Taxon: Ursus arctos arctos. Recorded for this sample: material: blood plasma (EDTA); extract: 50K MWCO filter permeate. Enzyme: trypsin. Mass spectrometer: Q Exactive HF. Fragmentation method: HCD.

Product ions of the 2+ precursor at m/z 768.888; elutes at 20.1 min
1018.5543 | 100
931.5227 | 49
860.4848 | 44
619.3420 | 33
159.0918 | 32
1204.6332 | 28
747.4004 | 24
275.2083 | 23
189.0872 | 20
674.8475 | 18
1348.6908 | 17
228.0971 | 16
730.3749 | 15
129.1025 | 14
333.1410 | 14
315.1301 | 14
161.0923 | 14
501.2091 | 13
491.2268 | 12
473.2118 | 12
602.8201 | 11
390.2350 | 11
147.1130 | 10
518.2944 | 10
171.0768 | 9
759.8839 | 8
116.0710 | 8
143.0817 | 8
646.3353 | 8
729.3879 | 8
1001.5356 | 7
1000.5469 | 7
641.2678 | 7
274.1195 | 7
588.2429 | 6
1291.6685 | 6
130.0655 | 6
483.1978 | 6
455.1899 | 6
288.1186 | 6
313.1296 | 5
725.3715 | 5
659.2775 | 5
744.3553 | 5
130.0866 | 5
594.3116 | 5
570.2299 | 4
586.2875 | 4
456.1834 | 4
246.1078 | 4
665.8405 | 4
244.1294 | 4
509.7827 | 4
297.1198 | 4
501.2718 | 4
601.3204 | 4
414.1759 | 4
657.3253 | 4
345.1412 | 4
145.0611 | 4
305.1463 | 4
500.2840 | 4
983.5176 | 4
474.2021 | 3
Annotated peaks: 147.1130 y1, 275.2083 y2, 390.2350 y3, 518.2944 y4, 619.3420 y5, 747.4004 y6, 860.4848 y7, 931.5227 y8, 1018.5543 y9, 509.7827 y9(2+), 1204.6332 y10, 602.8201 y10(2+), 1291.6685 y11, 646.3353 y11(2+), 1348.6908 y12, 674.8475 y12(2+), 725.3715 y13(2+), 189.0872 b2, 246.1078 b3, 333.1410 b4, 129.1025 y1-H2O, 130.0866 y1-NH3, 500.2840 y4-H2O, 501.2718 y4-NH3, 729.3879 y6-H2O, 730.3749 y6-NH3, 1000.5469 y9-H2O, 1001.5356 y9-NH3, 594.3116 y10-NH3(2+), 665.8405 y12-H2O(2+), 171.0768 b2-H2O, 228.0971 b3-H2O, 315.1301 b4-H2O, 501.2091 b5-H2O, 588.2429 b6-H2O, 659.2775 b7-H2O, 161.0923 a2, 305.1463 a4, 759.8839 precursor-H2O(2+), 145.0611 GS internal, 244.1294 DK internal, 274.1195 SW internal, 345.1412 TQD internal, 159.0918 immonium W
Leading candidate: STGSWSALQTQDKK 99%
Molecular formula: C65H105N19O24
Theoretical neutral mass: 1535.7580 Da
Share of listed intensity explained: 85%
Bond coverage: 13 of 13
Neutral mass: 1535.761 Da
Residues whose order the peaks leave open: none